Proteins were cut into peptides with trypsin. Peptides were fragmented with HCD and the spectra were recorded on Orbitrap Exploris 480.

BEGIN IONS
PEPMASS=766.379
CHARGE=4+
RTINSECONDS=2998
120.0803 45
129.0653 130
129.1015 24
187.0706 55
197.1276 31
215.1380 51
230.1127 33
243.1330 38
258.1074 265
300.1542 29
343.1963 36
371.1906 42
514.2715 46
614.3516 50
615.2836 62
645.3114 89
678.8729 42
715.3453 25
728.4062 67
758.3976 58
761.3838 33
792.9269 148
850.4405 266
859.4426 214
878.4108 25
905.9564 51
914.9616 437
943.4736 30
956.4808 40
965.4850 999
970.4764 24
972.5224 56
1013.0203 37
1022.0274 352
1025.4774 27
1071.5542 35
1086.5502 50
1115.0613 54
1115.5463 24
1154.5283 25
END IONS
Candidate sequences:
* STVEIPVKSSFLDGLTAYEFYSSTHGAR (0.60)
* other (0.40)
Ions assigned: 120.0803 immonium F | 1025.4774 y9 | 878.4108 y8 | 715.3453 y7 | 1154.5283 y10